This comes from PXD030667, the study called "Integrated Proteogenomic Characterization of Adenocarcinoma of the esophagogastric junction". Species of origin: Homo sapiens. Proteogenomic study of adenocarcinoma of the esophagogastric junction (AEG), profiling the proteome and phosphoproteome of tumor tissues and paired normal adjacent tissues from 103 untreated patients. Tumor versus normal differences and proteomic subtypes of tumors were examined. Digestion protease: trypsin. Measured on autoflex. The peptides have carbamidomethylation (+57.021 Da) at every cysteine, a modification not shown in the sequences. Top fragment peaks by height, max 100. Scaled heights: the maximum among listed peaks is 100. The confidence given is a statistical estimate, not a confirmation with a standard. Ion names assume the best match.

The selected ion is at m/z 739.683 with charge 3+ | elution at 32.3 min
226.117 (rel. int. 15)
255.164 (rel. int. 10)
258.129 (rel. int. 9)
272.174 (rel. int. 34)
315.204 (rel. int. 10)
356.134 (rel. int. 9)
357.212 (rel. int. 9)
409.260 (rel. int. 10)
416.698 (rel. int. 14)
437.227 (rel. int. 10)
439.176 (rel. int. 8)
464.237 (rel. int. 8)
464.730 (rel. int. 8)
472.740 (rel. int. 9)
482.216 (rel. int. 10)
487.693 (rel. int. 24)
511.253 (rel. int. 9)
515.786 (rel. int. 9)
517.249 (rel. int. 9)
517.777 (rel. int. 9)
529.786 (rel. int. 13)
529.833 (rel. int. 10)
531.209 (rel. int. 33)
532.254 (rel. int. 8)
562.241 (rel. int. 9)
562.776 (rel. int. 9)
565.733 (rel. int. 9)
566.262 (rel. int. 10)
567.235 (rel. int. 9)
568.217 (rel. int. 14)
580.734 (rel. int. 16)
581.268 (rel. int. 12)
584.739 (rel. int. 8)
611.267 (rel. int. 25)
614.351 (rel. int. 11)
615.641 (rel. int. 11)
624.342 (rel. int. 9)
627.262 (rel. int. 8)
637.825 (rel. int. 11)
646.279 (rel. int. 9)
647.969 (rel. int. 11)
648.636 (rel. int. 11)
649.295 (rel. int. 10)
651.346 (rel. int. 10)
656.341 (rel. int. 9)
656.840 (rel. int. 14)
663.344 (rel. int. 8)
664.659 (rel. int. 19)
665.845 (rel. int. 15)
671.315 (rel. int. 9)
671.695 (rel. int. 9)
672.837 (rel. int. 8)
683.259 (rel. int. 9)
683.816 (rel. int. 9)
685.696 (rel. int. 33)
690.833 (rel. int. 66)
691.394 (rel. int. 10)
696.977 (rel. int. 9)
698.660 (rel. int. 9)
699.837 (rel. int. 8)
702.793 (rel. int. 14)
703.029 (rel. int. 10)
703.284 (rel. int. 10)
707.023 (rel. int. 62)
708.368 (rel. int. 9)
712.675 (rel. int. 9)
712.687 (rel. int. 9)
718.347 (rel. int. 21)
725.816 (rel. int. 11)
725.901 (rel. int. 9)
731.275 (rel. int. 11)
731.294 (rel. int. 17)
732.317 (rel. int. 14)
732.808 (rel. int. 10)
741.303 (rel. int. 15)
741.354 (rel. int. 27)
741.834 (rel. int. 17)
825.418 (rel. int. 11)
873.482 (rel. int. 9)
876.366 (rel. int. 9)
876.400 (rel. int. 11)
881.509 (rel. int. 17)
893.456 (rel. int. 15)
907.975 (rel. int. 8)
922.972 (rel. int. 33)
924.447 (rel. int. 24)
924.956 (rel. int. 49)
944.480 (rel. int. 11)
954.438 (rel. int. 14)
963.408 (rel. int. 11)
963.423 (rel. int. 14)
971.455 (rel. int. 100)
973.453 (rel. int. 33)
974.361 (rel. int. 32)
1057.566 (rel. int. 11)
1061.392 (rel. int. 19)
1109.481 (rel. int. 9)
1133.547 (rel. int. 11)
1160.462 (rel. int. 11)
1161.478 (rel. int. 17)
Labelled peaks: y(2) (272.17) | y(3) (439.18) | y(4) (568.22) | y(8) (974.36) | y(8)^2+ (487.69) | y(9) (1061.39) | y(9)^2+ (531.21) | y(10) (1160.46) | y(10)^2+ (580.73) | y(18)^2+ (971.46) | y(18)^3+ (647.97) | b(8)^2+ (437.23) | b(9) (944.48) | b(9)^2+ (472.74) | b(10) (1057.57) | b(16)^2+ (825.42) | b(18)^2+ (973.45) | y(8)-H3PO4 (876.40) | y(9)-H3PO4 (963.42) | y(9)-H3PO4^2+ (482.22) | b(2)-H2O (258.13) | b(9)-NH3^2+ (464.24) | b(18)-H3PO4^2+ (924.45) | parent-H3PO4^3+ (707.02) | parent-CH4SO^3+ (718.35) | b(18)-H3PO4^2+ 13C (924.96)
What it could be:
  KM[+15.9949]PQLTASAIVSPHGDES[+79.9663]PR, probability 0.90
PTMs: oxidation on M2 and phosphorylation on S18 | Formula: C90H150N27O34PS | Calculated mass: 2216.0297 Da | Share of listed intensity explained: 39% | Protein match: TAF6-like RNA polymerase II p300/CBP-associated factor-associated factor 65 kDa subunit 6L (TAF6L, Q9Y6J9) | Residues: 484-503 | Protein's organism: Homo sapiens | Neutral mass: 2216.027 Da | Residues whose order the peaks leave open: K1-M2, P3-S8, P13-D16, P19-R20